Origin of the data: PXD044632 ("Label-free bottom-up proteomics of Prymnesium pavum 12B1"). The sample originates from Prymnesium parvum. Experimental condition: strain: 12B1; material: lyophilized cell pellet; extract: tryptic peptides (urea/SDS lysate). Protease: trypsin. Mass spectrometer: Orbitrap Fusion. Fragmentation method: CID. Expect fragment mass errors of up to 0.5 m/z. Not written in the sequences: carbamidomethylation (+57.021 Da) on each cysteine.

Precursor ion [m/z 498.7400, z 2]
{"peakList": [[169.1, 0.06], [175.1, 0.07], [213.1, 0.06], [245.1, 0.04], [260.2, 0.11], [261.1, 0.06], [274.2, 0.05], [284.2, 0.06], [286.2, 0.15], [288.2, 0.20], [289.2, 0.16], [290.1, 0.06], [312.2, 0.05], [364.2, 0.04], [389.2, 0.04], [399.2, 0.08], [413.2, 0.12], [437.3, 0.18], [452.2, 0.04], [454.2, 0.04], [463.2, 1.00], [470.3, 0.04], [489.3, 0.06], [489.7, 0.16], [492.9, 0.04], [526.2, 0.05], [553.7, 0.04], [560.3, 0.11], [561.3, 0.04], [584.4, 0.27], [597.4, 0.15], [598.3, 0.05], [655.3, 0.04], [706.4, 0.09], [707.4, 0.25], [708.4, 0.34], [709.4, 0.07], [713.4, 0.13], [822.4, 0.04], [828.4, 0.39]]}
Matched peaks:
y1 175.1
y2 274.2
y3 437.3
y4 584.4
y5 713.4
y6 828.4
y7^2 463.2
b2 169.1
b3 284.2
b4 413.2
b5 560.3
b7 822.4
precursor-H2O^2 489.7
b5 iso1 561.3
Peptide matches:
1. APDEFYVR (very strong)
Mods: none
Elemental formula: C46H65N11O14
Calculated monoisotopic mass: 995.4712 Da
Matched intensity: 53%
Cleavages seen: 7 of 7
Taxon: Prymnesium parvum
Residues the ladder does not order: none